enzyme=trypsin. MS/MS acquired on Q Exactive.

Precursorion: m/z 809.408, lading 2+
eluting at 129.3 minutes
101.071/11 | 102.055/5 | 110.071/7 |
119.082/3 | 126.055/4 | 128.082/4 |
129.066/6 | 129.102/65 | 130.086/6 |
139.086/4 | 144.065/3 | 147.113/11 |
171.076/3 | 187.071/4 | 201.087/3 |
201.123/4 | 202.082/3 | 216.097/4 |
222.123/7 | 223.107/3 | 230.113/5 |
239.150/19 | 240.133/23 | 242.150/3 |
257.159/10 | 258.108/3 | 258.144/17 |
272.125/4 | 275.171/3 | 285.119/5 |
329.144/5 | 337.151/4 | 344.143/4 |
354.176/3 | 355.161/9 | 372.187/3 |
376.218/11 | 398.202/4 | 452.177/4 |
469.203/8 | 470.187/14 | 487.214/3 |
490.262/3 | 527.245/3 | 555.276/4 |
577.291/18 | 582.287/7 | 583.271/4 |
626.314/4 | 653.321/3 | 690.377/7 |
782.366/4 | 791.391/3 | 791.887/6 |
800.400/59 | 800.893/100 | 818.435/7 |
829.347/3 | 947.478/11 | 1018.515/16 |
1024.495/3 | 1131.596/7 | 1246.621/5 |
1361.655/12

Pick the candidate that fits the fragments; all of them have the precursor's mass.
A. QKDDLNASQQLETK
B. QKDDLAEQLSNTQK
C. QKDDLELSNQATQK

B, peptide QKDDLAEQLSNTQK. Looking at matched b and y ions, we get 8 for A, 15 for B and 10 for C.

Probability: 0.99
Identified fragments:
ion	m/z
a1	101.071
E immonium	102.055
y1-H2O	129.102
y1-NH3	130.086
y1	147.113
int(AE)	201.087
int(LS)	201.123
int(SN)	202.082
int(NT)	216.097
int(TQ)	230.113
b2-H2O	239.150
b2-NH3	240.133
int(QL)	242.150
b2	257.159
int(EQ)	258.108
y2-NH3	258.144
y2	275.171
int(AEQ)	329.144
int(DDL)	344.143
b3-H2O	354.176
b3-NH3	355.161
b3	372.187
y3	376.218
b4-H2O	469.203
b4-NH3	470.187
b4	487.214
y4	490.262
y5	577.291
b5-H2O	582.287
b5-NH3	583.271
b6-H2O	653.321
y6	690.377
b7-H2O	782.366
parent-H2O 2+	800.400
parent-NH3 2+	800.893
y7	818.435
y8	947.478
y9	1018.515
b9-NH3	1024.495
y10	1131.596
y11	1246.621
y12	1361.655